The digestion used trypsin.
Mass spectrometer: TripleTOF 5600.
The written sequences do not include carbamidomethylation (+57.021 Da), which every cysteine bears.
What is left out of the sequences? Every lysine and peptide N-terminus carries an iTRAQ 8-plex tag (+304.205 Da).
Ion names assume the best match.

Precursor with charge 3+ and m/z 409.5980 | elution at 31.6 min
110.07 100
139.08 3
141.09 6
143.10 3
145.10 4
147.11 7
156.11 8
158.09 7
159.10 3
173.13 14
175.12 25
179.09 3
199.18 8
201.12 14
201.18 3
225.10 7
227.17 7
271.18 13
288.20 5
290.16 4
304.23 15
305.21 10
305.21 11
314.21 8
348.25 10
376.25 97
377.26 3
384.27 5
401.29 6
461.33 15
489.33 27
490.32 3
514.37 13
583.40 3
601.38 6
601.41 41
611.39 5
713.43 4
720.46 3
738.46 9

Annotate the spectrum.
[(175.12, "y1 +R"), (288.20, "y2 +L"), (401.29, "y3 +L"), (514.37, "y4 +L"), (601.41, "y5 +S"), (738.46, "y6 +H"), (376.25, "b1 +A"), (489.33, "b2 +L"), (713.43, "b4 +HS"), (158.09, "y1-NH3"), (271.18, "y2-NH3"), (384.27, "y3-NH3"), (583.40, "y5-H2O"), (720.46, "y6-H2O"), (461.33, "a2"), (173.13, "SL-CO internal"), (199.18, "LL-CO internal"), (201.12, "SL internal"), (225.10, "HS internal"), (227.17, "LL internal"), (314.21, "SLL internal"), (110.07, "imm. H"), (305.21, "cleaved tag")]

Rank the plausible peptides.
{"ALHSLLLR": 0.99}

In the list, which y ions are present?
y1, y2, y3, y4, y5 and y6.

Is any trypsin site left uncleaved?
No missed cleavages.